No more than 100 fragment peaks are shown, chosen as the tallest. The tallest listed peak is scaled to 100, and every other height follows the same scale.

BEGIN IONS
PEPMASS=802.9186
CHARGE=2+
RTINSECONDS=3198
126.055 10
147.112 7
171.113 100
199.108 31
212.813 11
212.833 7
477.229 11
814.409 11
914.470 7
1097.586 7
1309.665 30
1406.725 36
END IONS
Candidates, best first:
1. TPPPDAIVSHLSGGEK | 0.90
Formula: C70H113N19O24 | Theoretical neutral mass: 1603.8206 Da | Error: +1.3 ppm | Share of listed intensity explained: 87% | Bonds covered: 6 of 15 | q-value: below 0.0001 | Precursor neutral mass: 1603.823 Da | Order not fixed by the main ion series: T1-P2, P4-D5, A6-V8, S9-L11, S12-E15
What each peak is:
147.112 y1
477.229 y5
814.409 y8
1097.586 y11
1309.665 y13
1406.725 y14
199.108 b2
171.113 a2

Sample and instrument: Taxon: Microbacterium sp. LEw-1055. Sample conditions: strain: Viu22. The proteins had been digested by trypsin. Instrument used: Q Exactive HF.